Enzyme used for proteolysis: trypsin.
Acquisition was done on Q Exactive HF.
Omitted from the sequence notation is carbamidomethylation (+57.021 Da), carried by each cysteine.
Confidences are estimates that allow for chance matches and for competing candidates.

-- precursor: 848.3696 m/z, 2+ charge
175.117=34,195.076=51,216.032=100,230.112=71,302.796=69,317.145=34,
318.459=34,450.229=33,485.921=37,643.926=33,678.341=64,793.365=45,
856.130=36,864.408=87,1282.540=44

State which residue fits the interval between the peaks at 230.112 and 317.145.
The spacing comes out at 87.033. That corresponds to serine (S), residue mass 87.032.

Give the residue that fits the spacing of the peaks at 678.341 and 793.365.
That is a gap of 115.024, so it matches asparagine (N) with deamidation (residue mass 115.027).

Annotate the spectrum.
- 175.117: y1
- 230.112: b2
- 317.145: b3
- 450.229: y4
- 678.341: y6
- 793.365: y7
- 864.408: y8
- 1282.540: y12

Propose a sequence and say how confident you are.
TQSPSSEDAN(+0.98)EVSSTR
Probability correct: 99%

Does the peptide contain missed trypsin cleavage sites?
The peptide contains none.

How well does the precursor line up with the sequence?
The expected m/z is 848.3688, making the error +0.9 ppm.

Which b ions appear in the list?
b2 and b3.

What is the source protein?
MAP/microtubule affinity-regulating kinase 3-like (PROFUN_04510, A0A2P6NBF0, Planoprotostelium fungivorum), residues 976 to 991 (shared; other genes: 1).